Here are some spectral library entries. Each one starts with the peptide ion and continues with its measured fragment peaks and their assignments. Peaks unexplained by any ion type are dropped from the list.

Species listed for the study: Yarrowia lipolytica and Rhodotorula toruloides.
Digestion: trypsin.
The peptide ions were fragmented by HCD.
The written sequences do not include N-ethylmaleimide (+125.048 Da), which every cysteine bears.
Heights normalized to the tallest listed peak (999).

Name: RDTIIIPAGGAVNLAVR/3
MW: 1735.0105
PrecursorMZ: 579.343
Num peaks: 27
141.101 108 int(PA-CO)
169.096 150 int(PA)
175.118 82 y1
226.118 74 int(PAG)
272.134 178 b2
283.139 53 int(PAGG)
345.223 53 y3
356.721 50 b6++
405.249 47 b7++
458.308 43 y4
486.265 135 b4
497.787 48 b10++
512.798 786 y11++
571.353 55 a5
572.351 242 y5
599.350 597 b5
671.419 142 y6
684.439 274 a6
712.434 999 b6
742.456 51 y7
799.477 153 y8
856.498 534 y9
880.520 46 b8
927.536 324 y10
994.568 51 b10
1024.587 590 y11
1065.605 64 b11
Certainty: very high, 99%

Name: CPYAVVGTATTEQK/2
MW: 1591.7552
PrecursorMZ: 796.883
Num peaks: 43
129.102 24 y1-H2O
136.075 208 Y immonium
147.112 32 y1
201.069 71 a1
207.113 32 int(YA-CO)
233.127 66 int(PY-CO)
235.107 106 int(YA)
257.160 48 y2-H2O
258.144 82 y2-NH3
261.123 102 int(PY)
275.170 63 y2
298.121 170 a2
326.116 134 b2
332.159 157 int(PYA)
334.175 56 int(YAV)
386.202 40 y3-H2O
404.214 64 y3
431.228 121 int(PYAV)
471.170 87 b3-H2O
489.179 723 b3
505.261 109 y4
530.297 34 int(PYAVV)
532.222 119 a4
542.201 44 b4-H2O
560.217 609 b4
606.307 107 y5
631.290 144 a5
641.275 30 b5-H2O
659.286 373 b5
677.346 117 y6
682.852 38 y13++
730.355 72 a6
758.353 150 b6
778.393 124 y7
787.879 200 prec-H2O++
817.398 42 y8-H2O
835.414 898 y8
934.483 999 y9
1033.551 631 y10
1070.492 26 b10-H2O
1086.581 25 y11-H2O
1104.588 446 y11
1267.648 209 y12
Certainty: very high, 99%

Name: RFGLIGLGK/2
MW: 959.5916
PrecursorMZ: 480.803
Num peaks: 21
120.080 88 F immonium
129.101 411 y1-H2O
130.085 202 y1-NH3
147.112 429 y1
186.122 308 y2-H2O
187.106 87 y2-NH3
199.179 190 int(LI-CO)
204.133 999 y2
227.174 90 int(LI)
317.216 130 y3
374.239 233 y4
471.798 295 prec-H2O++
472.290 252 prec-NH3++
474.282 196 b4
487.320 56 y5
587.367 229 b5
644.387 733 b6
729.478 568 a7
757.473 817 b7
786.501 103 a8
814.493 722 b8
Certainty: high, 95%

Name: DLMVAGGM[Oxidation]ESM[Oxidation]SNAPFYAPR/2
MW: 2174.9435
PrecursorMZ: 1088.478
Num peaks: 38
175.117 73 y1
201.122 170 a2
229.117 369 b2
245.131 29 int(LM)
262.087 31 int(GGM[Oxidation])
272.170 681 y2
333.123 33 int(AGGM[Oxidation])
334.105 30 int(GM[Oxidation]E)
343.208 509 y3
360.157 582 b3
459.226 178 b4
502.265 32 a5
506.271 173 y4
530.262 85 b5
653.337 52 y5
750.392 999 y6
791.336 35 b8
821.430 260 y7
859.369 109 y16++
908.914 73 y17++
935.475 94 y8
974.416 33 y18++
1022.505 284 y9
1105.538 58 y10-CH4SO
1169.545 131 y10
1192.573 118 y11-CH4SO
1256.575 253 y11
1321.620 99 y12-CH4SO
1362.556 76 b14-CH4SO
1385.613 158 y12
1426.565 158 b14
1468.656 43 y13-CH4SO
1532.659 59 y13
1582.695 244 y15-CH4SO
1646.692 347 y15
1653.736 226 y16-CH4SO
1717.730 228 y16
1816.822 60 y17
Certainty: very high, 99%